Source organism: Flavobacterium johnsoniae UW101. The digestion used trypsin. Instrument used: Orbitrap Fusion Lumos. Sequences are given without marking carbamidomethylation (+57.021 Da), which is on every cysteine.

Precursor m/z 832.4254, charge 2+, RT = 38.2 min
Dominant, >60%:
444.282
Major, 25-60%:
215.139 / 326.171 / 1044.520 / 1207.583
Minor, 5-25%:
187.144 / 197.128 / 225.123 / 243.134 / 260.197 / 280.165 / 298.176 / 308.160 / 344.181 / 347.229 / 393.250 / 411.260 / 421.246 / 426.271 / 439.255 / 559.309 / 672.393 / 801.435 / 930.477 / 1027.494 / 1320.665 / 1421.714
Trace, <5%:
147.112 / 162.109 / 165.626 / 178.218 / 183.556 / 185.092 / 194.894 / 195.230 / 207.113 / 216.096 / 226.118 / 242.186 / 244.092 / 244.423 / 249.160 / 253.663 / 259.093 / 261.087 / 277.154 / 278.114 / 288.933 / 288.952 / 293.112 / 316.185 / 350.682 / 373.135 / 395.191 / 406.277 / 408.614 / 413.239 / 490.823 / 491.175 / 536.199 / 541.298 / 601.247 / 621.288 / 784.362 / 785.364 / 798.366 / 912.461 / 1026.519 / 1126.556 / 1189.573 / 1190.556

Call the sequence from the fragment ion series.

At charge 2+, a precursor m/z of 832.4254 gives a neutral mass of 1662.836 Da.

Stepping through the y ions from the C-terminus, beginning from water plus a proton (19.018):
y1 147.112: +128.094 = K
y2 260.197: +113.085 = L/I
y3 347.229: +87.032 = S
y4 444.282: +97.053 = P
y5 559.309: +115.027 = D
y6 672.393: +113.084 = L/I
y7 801.435: +129.042 = E
y8 930.477: +129.042 = E
y9 1044.520: +114.043 = N
y10 1207.583: +163.063 = Y
y11 1320.665: +113.082 = L/I
y12 1421.714: +101.049 = T
Subtracting the last y ion from MH+: 242.13 = a gap consistent with E + L/I, or K + N

b series, read from the N-terminus, beginning at a proton (1.007):
b2 243.134: +242.127 = a gap consistent with E + L/I, or K + N
b3 344.181: +101.047 = T

These steps get as far as [242.127 Da]TLYNEELDPSLK, leaving the gaps open. L stands for leucine or isoleucine, which have the same mass.

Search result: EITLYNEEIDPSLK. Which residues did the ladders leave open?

The gap of 242.127 is EI, calculated 242.127.
The peptide's calculated mass is 1662.835 Da.

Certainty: 99%
Annotation:
147.112,y1
260.197,y2
347.229,y3
444.282,y4
559.309,y5
672.393,y6
801.435,y7
930.477,y8
1044.520,y9
1207.583,y10
1320.665,y11
1421.714,y12
243.134,b2
344.181,b3
242.186,y2-H2O
426.271,y4-H2O
541.298,y5-H2O
912.461,y8-H2O
1026.519,y9-H2O
1027.494,y9-NH3
1189.573,y10-H2O
1190.556,y10-NH3
225.123,b2-H2O
326.171,b3-H2O
439.255,b4-H2O
215.139,a2
316.185,a3
185.092,int. PS
216.096,int. NE-CO
244.092,int. NE
249.160,int. LY-CO
259.093,int. EE
277.154,int. LY
278.114,int. YN
280.165,int. PSL-H2O
298.176,int. PSL
373.135,int. NEE
536.199,int. YNEE